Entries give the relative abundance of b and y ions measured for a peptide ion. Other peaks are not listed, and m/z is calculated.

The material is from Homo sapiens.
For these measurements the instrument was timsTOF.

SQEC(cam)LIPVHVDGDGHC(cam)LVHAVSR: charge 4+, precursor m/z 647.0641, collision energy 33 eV
262.151 : 71 = y(2)
345.140 : 50 = b(3)
361.219 : 63 = y(3)
391.238 : 58 = y(7)++
432.257 : 36 = y(4)
568.293 : 83 = y(10)++
569.315 : 56 = y(5)
654.317 : 32 = y(12)++
668.384 : 27 = y(6)
711.831 : 59 = y(13)++
761.365 : 100 = y(14)++
781.468 : 27 = y(7)
828.392 : 52 = b(7)
829.894 : 38 = y(15)++
879.429 : 91 = y(16)++
927.955 : 100 = y(17)++
941.499 : 32 = y(8)
984.497 : 42 = y(18)++
1078.557 : 42 = y(9)
1135.579 : 22 = y(10)

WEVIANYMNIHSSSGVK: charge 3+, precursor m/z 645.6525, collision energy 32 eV
316.129 : 100 = b(2)
390.235 : 69 = y(4)
415.198 : 46 = b(3)
477.267 : 41 = y(5)
564.299 : 58 = y(6)
599.319 : 35 = b(5)
611.798 : 69 = y(11)++
668.819 : 70 = y(12)++
701.358 : 65 = y(7)
704.338 : 89 = y(13)++
760.880 : 82 = y(14)++
810.414 : 76 = y(15)++
814.442 : 62 = y(8)
874.935 : 52 = y(16)++
928.485 : 45 = y(9)
1059.525 : 30 = y(10)
1222.589 : 19 = y(11)
1407.669 : 67 = y(13)

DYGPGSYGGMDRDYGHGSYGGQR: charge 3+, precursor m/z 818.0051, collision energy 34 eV
336.119 : 53 = b(3)
433.172 : 100 = b(4)
541.244 : 36 = y(10)++
580.284 : 40 = y(5)
667.316 : 41 = y(6)
676.808 : 84 = y(12)++
724.337 : 73 = y(7)
938.395 : 48 = y(17)++
1010.422 : 48 = y(19)++
1087.459 : 44 = y(21)++
1139.448 : 68 = b(22)++

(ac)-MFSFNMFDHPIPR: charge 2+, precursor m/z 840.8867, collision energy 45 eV
272.172 : 78 = y(2)
321.127 : 100 = b(2)
385.256 : 46 = y(3)
408.159 : 22 = b(3)
482.309 : 83 = y(4)
555.227 : 45 = b(4)
619.367 : 57 = y(5)
669.270 : 5 = b(5)
734.394 : 43 = y(6)
800.311 : 32 = b(6)
881.463 : 60 = y(7)
1012.503 : 11 = y(8)
1126.546 : 35 = y(9)
1199.465 : 16 = b(9)
1273.615 : 24 = y(10)
1360.647 : 12 = y(11)

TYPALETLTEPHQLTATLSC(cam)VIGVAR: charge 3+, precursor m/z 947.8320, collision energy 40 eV
387.718 : 32 = y(7)++
402.246 : 36 = y(4)
546.292 : 59 = b(5)
614.398 : 53 = y(6)
774.429 : 14 = y(7)
813.443 : 17 = y(15)++
861.461 : 19 = y(8)
861.970 : 100 = y(16)++
889.467 : 43 = b(8)
977.015 : 37 = y(18)++
1033.557 : 28 = y(19)++
1084.081 : 54 = y(20)++
1240.662 : 34 = y(23)++
1289.189 : 41 = y(24)++

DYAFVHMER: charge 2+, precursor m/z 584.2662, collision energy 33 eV
279.098 : 25 = b(2)
304.162 : 12 = y(2)
350.135 : 37 = b(3)
435.202 : 24 = y(3)
497.203 : 8 = b(4)
572.261 : 100 = y(4)
596.271 : 13 = b(5)
671.329 : 76 = y(5)
733.330 : 12 = b(6)
818.398 : 37 = y(6)
889.435 : 51 = y(7)
1052.498 : 3 = y(8)

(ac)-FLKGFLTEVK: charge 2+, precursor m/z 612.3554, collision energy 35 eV
375.224 : 100 = y(3)
589.356 : 72 = y(5)
635.355 : 41 = b(5)
793.445 : 39 = y(7)
849.487 : 65 = b(7)
921.540 : 30 = y(8)
1077.598 : 40 = b(9)

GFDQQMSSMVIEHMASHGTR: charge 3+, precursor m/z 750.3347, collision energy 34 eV
320.124 : 24 = b(3)
333.188 : 29 = y(3)
448.183 : 27 = b(4)
470.247 : 10 = y(4)
513.233 : 38 = y(9)++
557.279 : 17 = y(5)
569.775 : 39 = y(10)++
576.241 : 20 = b(5)
619.309 : 20 = y(11)++
628.316 : 32 = y(6)
684.829 : 15 = y(12)++
707.282 : 47 = b(6)
728.345 : 40 = y(13)++
759.357 : 42 = y(7)
771.861 : 100 = y(14)++
837.381 : 69 = y(15)++
896.416 : 11 = y(8)
901.411 : 57 = y(16)++
965.440 : 19 = y(17)++
1022.953 : 24 = y(18)++
1025.458 : 27 = y(9)
1138.542 : 8 = y(10)

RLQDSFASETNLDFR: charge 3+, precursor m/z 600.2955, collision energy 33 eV
322.187 : 50 = y(2)
398.251 : 52 = b(3)
437.214 : 50 = y(3)
513.278 : 65 = b(4)
550.298 : 34 = y(4)
600.288 : 45 = y(10)++
600.310 : 31 = b(5)
664.341 : 55 = y(5)
739.350 : 25 = b(13)++
747.378 : 100 = b(6)
765.389 : 68 = y(6)
812.884 : 42 = b(14)++
818.416 : 53 = b(7)
905.448 : 6 = b(8)
981.464 : 17 = y(8)
1034.490 : 34 = b(9)
1052.501 : 29 = y(9)